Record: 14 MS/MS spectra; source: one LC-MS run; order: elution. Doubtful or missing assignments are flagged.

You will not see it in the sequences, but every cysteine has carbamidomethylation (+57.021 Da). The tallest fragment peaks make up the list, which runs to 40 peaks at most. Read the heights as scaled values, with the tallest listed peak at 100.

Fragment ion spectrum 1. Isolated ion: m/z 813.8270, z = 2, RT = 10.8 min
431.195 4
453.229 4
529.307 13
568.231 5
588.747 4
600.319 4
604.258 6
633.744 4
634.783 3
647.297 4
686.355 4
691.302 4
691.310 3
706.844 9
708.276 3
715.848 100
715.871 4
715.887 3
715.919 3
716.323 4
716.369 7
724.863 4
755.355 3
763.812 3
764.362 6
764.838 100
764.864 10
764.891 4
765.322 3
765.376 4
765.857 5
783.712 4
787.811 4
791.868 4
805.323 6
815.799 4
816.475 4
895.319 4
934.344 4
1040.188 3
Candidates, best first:
#1 SSSVSSSAAS(+79.97)S(+79.97)PERK, probability 75%
#2 SSSVS(+79.97)SSAASS(+79.97)PERK, probability 5%
Matched peaks for the first candidate:
y4	529.31
y7	934.34
y11^2	633.74
y6-98	765.32
b7-18	604.26
parent-98^2	764.84
parent-17^2	805.32

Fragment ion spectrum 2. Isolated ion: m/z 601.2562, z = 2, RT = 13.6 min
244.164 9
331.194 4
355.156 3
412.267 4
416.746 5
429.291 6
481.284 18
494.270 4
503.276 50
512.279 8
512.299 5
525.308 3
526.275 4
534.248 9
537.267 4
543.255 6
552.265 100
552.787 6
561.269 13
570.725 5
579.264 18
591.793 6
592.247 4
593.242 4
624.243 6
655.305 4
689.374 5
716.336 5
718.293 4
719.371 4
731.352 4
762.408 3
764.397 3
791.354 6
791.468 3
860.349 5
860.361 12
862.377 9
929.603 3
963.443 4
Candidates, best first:
#1 AALRS(+79.97)PDS(+79.97)PK, probability 90%
Precursor error: +3.1 ppm
Bond coverage: 4 of 9
Organism: Homo sapiens
Order not shown by the fragments: A1-R4, P6-D7, P9-K10
Matched peaks:
y2	244.16
b4	412.27
b5	579.26
b7	791.35
b5-98	481.28
b8-98	860.36
parent-98^2	552.27
parent-18^2	592.25

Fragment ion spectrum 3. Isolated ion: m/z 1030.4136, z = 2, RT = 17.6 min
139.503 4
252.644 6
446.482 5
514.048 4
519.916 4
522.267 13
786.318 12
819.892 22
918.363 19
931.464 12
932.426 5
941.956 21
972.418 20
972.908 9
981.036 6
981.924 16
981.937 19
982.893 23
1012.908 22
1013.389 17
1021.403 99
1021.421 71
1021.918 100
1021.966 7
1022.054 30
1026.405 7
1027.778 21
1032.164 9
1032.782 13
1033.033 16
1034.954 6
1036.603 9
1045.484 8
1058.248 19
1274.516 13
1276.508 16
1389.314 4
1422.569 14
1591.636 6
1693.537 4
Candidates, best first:
#1 EPSAYQSSTRS(+79.97)PS(+79.97)PYSR, probability 15%
#2 EPS(+79.97)AYQSSTRSPS(+79.97)PYSR, probability 15%
#3 EPSAY(+79.97)QSSTRSPS(+79.97)PYSR, probability 15%
#4 EPSAYQS(+79.97)STRSPS(+79.97)PYSR, probability 5%
Matched peaks for the first candidate:
y4	522.27
y6	786.32
b11	1274.52
parent-18^2	1021.40
parent-17^2	1021.92

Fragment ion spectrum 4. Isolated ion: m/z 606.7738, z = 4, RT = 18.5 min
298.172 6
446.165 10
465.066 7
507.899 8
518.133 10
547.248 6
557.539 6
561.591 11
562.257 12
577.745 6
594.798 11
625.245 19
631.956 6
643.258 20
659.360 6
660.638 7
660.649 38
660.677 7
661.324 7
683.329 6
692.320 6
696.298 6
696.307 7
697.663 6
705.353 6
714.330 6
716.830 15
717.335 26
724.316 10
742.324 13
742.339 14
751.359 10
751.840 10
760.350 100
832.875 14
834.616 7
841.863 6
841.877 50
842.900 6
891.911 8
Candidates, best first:
#1 EGEEPTVYSDEEEPKDESARK, probability 90%
Precursor error: +2.0 ppm
Bond coverage: 7 of 20
Organism: Homo sapiens
Order not shown by the fragments: E1-E4, P5-T6, D10-E11, E12-K15, D16-K21
Matched peaks:
y6	705.35
y10^2	594.80
y12^2	716.83
y13^2	760.35
y14^2	841.88
y14^3	561.59
y17^3	660.65
b6	643.26
b7	742.32
y13-17^2	751.84
y14-18^2	832.88
b6-18	625.25
b7-18	724.32
a7	714.33
y12^2+i	717.34

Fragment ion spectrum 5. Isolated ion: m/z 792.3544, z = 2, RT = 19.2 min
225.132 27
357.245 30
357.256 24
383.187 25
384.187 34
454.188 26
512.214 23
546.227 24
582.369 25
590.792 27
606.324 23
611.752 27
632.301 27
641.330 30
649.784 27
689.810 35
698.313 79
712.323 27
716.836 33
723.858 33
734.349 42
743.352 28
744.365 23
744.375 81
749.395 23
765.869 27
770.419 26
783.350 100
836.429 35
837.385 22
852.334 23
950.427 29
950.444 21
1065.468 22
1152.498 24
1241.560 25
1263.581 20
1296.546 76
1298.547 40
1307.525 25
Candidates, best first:
#1 STVGSSDNSS(+79.97)PQPLK, probability 85%
#2 STVGSSDNS(+79.97)SPQPLK, probability 10%
Precursor error: +4.2 ppm
Bond coverage: 7 of 14
Organism: Homo sapiens
Order not shown by the fragments: S1-T2, G4-S5, N8-S10, P11-Q12, P13-K15
Matched peaks for the first candidate:
y3	357.25
y5	582.37
y8	950.43
y9	1065.47
y10	1152.50
y12	1296.55
y13^2	698.31
y11-17^2	611.75
y13-17^2	689.81
parent-98^2	743.35
parent-18^2	783.35

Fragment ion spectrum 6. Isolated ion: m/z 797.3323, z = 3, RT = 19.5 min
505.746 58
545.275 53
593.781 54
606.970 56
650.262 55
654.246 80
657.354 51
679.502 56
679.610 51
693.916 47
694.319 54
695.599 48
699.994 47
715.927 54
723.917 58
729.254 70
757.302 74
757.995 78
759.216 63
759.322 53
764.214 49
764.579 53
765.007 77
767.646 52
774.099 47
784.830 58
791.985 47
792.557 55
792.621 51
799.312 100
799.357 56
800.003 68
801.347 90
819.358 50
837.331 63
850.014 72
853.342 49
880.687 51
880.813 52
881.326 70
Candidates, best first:
#1 RESISPQPADS(+79.97)ACSS(+79.97)PAPSTGK, probability 20%
#2 RESIS(+79.97)PQPADSACSS(+79.97)PAPSTGK, probability 15%
#3 RESISPQPADSACS(+79.97)S(+79.97)PAPSTGK, probability 5%
Matched peaks for the first candidate:
y7	657.35

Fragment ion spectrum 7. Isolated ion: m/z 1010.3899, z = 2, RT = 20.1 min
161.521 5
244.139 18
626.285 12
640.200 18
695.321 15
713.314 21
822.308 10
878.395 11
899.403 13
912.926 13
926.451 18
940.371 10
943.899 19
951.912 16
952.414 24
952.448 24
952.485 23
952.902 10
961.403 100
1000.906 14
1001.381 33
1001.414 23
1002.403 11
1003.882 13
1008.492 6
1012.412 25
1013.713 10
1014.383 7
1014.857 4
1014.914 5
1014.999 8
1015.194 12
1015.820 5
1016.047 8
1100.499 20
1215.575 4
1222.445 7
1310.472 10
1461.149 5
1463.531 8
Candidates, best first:
#1 RSS(+79.97)NDS(+79.97)LNSVSSSDGYGK, probability 35%
#2 RS(+79.97)SNDS(+79.97)LNSVSSSDGYGK, probability 25%
#3 RSS(+79.97)NDSLNS(+79.97)VSSSDGYGK, probability 10%
#4 RS(+79.97)SNDSLNS(+79.97)VSSSDGYGK, probability 5%
Matched peaks for the first candidate:
y6	626.29
y7	713.31
y9	899.40
y11	1100.50
b2	244.14
b5	640.20
b7-98	822.31
b13-18	1463.53
parent-98^2	961.40
parent-18^2	1001.38

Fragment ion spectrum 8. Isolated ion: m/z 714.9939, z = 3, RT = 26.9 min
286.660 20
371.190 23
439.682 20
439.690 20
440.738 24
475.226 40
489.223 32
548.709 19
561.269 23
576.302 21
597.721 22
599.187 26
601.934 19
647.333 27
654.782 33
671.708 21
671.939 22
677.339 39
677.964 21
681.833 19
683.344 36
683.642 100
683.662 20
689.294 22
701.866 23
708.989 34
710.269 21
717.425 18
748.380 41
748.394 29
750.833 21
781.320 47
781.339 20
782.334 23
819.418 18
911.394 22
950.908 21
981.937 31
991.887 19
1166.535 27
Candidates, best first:
#1 RSLS(+79.97)EQPVMDTATATEQAK, probability 50%
#2 RS(+79.97)LSEQPVMDTATATEQAK, probability 35%
Organism: Homo sapiens
Matched peaks for the first candidate:
y5	576.30
y6	647.33
y7	748.38
y8	819.42
y11	1166.54
y13^2	681.83
b6	781.32
b7^2	439.69
b8^2	489.22
b6-98	683.34
b12-18^2	689.29
parent-18^3	708.99

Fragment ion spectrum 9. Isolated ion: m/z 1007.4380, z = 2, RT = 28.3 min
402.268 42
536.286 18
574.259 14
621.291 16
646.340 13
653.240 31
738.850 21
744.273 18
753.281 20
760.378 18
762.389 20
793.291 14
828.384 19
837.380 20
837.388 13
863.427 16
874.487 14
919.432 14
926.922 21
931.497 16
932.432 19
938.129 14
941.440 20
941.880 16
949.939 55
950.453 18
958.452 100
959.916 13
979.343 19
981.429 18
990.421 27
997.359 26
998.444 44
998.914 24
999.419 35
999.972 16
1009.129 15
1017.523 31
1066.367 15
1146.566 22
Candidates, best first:
#1 ELSQNT(+79.97)DESGLNDEAIAK, probability 45%
#2 ELS(+79.97)QNTDESGLNDEAIAK, probability 45%
Organism: Homo sapiens
Matched peaks for the first candidate:
y4	402.27
y6	646.34
y7	760.38
y10	1017.52
y11	1146.57
b6	753.28
b8	997.36
y16-98^2	837.39
b8-18	979.34
b9-18	1066.37
parent-98^2	958.45
parent-18^2	998.44
parent-17^2	998.91
parent-17^2+i	999.42

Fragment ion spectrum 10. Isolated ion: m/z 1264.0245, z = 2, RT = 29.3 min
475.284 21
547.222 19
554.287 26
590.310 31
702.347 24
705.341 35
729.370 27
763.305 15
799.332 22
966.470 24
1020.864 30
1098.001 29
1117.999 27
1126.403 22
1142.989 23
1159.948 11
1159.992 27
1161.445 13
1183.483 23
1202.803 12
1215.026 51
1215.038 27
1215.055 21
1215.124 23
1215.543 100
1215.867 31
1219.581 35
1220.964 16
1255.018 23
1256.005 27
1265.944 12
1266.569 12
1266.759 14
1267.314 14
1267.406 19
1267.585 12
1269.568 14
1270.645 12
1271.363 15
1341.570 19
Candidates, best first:
#1 KLSSSS(+79.97)EPYEEDEFNDDQSIK, probability 30%
#2 KLS(+79.97)SSSEPYEEDEFNDDQSIK, probability 20%
#3 KLSSS(+79.97)SEPYEEDEFNDDQSIK, probability 20%
#4 KLSS(+79.97)SSEPYEEDEFNDDQSIK, probability 20%
Organism: Homo sapiens
Matched peaks for the first candidate:
y4	475.28
y5	590.31
y6	705.34
y8	966.47
b7	799.33
parent-98^2	1215.04
parent-18^2	1255.02

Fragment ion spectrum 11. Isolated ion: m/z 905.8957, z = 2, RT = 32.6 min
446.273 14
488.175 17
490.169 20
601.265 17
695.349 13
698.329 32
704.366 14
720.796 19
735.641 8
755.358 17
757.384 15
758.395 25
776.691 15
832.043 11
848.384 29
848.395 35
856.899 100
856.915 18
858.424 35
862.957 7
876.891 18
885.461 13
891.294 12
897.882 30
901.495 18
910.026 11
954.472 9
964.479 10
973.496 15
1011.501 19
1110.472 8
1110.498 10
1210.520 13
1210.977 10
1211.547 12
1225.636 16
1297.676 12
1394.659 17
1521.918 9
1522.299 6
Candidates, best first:
#1 (+42.01)-MENALTGS(+79.97)QSSHASLR, probability 90%
Precursor error: +2.9 ppm
Bond coverage: 6 of 15
Organism: Homo sapiens
Order not shown by the fragments: M1-N3, T6-S8, S10-H12, A13-R16
Matched peaks:
y4	446.27
y7	757.38
y8	885.46
y11	1210.52
y13	1394.66
b4	488.18
b5	601.27
y9-98	954.47
y10-98	1011.50
y12-98	1225.64
parent-98^2	856.90

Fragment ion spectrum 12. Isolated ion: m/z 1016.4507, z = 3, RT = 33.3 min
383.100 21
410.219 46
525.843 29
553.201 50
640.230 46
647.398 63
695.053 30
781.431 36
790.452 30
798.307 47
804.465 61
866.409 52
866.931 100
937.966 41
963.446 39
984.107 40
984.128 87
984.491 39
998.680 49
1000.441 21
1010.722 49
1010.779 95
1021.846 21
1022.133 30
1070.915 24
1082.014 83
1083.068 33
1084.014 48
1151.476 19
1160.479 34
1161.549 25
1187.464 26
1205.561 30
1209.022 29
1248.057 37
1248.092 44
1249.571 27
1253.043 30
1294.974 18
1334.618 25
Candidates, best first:
#1 TNS(+79.97)GISSASGGSTEPTT(+79.97)PDSERPAQALLR, probability 20%
#2 T(+79.97)NSGISSASGGSTEPTT(+79.97)PDSERPAQALLR, probability 15%
#3 TNS(+79.97)GISSASGGSTEPTTPDS(+79.97)ERPAQALLR, probability 5%
#4 TNS(+79.97)GISSASGGS(+79.97)TEPTTPDSERPAQALLR, probability 5%
Matched peaks for the first candidate:
y15^2	866.41
y20^2	1082.01
y24^2	1248.06
b3	383.10
b5	553.20
b6	640.23
b8	798.31
b13	1187.46
parent-17^3	1010.78

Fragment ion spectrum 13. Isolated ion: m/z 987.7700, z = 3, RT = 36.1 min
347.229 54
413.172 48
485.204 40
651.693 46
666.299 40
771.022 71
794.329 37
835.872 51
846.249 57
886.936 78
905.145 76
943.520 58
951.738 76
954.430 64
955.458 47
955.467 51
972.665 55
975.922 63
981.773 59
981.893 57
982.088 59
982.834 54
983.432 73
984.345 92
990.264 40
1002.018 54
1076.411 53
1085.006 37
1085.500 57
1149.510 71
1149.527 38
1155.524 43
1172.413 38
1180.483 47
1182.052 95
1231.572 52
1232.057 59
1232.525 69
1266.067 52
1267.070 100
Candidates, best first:
#1 ETEAAY(+79.97)ESDIPEELCGHHLPQQSLK, probability 30%
#2 ETEAAYES(+79.97)DIPEELCGHHLPQQSLK, probability 25%
Matched peaks for the first candidate:
y3	347.23
y15^2	886.94
y21^2	1266.07
b4-18	413.17
parent-18^3	981.77
parent-17^3	982.09

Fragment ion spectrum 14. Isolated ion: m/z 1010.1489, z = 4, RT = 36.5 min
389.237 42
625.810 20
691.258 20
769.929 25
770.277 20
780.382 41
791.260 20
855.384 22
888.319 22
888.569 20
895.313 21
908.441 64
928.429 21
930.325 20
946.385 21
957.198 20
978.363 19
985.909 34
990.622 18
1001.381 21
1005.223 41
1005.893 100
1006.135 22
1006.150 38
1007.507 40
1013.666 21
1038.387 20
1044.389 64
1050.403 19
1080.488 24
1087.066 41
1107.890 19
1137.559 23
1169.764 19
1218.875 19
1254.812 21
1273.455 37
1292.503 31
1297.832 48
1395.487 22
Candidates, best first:
#1 RSDVQEES(+79.97)EGSDTDDNKDS(+79.97)AAFEDNEVQDEFLEK, probability 15%
#2 RSDVQEESEGS(+79.97)DTDDNKDS(+79.97)AAFEDNEVQDEFLEK, probability 10%
#3 RSDVQEES(+79.97)EGS(+79.97)DTDDNKDSAAFEDNEVQDEFLEK, probability 10%
#4 RS(+79.97)DVQEESEGSDTDDNKDS(+79.97)AAFEDNEVQDEFLEK, probability 5%
Matched peaks for the first candidate:
y3	389.24
y6	780.38
y7	908.44
y8	1007.51
y10^2	625.81
b18^2	1044.39
b32^3	1254.81
b33^3	1297.83
b12-18^2	691.26
b17-17^2	978.36
parent-17^4	1005.89
parent-17^4+i	1006.14
parent-17^4+i	1006.15

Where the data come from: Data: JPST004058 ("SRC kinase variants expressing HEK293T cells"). Derived from Homo sapiens. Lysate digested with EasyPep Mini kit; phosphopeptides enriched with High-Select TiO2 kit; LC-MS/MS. The sample: strain: HEK293T; material: cell lysate; extract: TiO2 phosphopeptide enrichment; genotype: GFP only (control). Proteins were digested with trypsin.